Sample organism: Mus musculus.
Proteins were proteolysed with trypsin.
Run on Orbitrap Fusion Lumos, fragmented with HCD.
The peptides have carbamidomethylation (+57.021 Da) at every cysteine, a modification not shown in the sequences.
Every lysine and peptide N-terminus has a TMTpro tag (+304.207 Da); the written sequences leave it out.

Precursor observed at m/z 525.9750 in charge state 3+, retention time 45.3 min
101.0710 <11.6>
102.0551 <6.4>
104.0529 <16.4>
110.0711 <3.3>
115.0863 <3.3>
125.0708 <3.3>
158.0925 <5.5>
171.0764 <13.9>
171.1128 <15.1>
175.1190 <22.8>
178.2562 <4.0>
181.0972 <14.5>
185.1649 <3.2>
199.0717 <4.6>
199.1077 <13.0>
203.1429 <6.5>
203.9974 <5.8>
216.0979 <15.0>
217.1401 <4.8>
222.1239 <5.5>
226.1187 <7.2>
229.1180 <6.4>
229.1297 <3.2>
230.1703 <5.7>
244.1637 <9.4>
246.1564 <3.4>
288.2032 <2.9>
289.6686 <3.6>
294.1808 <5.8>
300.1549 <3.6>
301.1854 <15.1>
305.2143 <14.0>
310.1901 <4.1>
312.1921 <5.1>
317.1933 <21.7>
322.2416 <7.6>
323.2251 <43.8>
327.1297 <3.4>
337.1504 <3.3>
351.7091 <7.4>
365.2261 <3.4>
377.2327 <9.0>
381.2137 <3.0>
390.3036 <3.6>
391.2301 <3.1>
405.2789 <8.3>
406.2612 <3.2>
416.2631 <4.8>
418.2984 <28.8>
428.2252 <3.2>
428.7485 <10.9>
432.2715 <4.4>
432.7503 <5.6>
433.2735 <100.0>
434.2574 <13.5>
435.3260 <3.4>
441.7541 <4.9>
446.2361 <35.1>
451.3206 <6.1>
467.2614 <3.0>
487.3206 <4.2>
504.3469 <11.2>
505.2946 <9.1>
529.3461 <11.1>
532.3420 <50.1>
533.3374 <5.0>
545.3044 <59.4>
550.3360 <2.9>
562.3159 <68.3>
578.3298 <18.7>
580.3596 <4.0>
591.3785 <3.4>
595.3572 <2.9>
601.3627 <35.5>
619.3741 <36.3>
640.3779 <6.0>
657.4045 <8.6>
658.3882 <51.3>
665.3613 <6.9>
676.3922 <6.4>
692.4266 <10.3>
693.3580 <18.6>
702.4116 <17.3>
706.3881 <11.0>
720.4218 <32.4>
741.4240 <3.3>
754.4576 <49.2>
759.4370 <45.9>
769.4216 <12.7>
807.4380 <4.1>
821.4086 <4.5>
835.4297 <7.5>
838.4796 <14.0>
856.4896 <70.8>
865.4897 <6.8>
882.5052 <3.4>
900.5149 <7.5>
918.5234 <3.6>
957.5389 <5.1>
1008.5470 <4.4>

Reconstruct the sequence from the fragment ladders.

The neutral mass calculated from the precursor m/z 525.9750 and charge 3+ is 1574.903 Da.

y series (read from the C-terminus; start 19.018, water plus a proton):
y1 175.1190: +156.1012 = R
y2 246.1564: +71.0374 = A
y3 317.1933: +71.0369 = A
y4 446.2361: +129.0428 = E
y5 545.3044: +99.0683 = V
y6 658.3882: +113.0838 = L/I
y7 759.4370: +101.0488 = T
y8 856.4896: +97.0526 = P
y9 957.5389: +101.0493 = T
Whole peptide (MH+) minus the last y ion: 618.37 = a gap of unknown composition

Stepping through the b ions from the N-terminus, beginning from a proton (1.007):
b1 433.2735: +432.2662 = Q with the terminal +304.21
b2 532.3420: +99.0685 = V
b3 619.3741: +87.0321 = S
b4 720.4218: +101.0477 = T
b6 918.5234: +198.1016 = a gap that fits P + T (order open)

It matches QVSTPTLVEAAR, which is 1574.895 Da by calculation. Caveat: nothing in these steps tells L from I.

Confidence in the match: 0.99
Marked peaks:
mz,ion
175.1190,y1
246.1564,y2
317.1933,y3
446.2361,y4
545.3044,y5
658.3882,y6
759.4370,y7
856.4896,y8
428.7485,y8(2+)
957.5389,y9
433.2735,b1
532.3420,b2
619.3741,b3
720.4218,b4
918.5234,b6
158.0925,y1-NH3
229.1297,y2-NH3
428.2252,y4-H2O
640.3779,y6-H2O
741.4240,y7-H2O
838.4796,y8-H2O
601.3627,b3-H2O
702.4116,b4-H2O
900.5149,b6-H2O
405.2789,a1
504.3469,a2
591.3785,a3
692.4266,a4
171.1128,internal TP-CO
181.0972,internal TP-H2O
199.1077,internal TP
229.1180,internal VE
294.1808,internal PTL-H2O
300.1549,internal TPT
312.1921,internal PTL
101.0710,imm(Q)
102.0551,imm(E)
305.2143,intact tag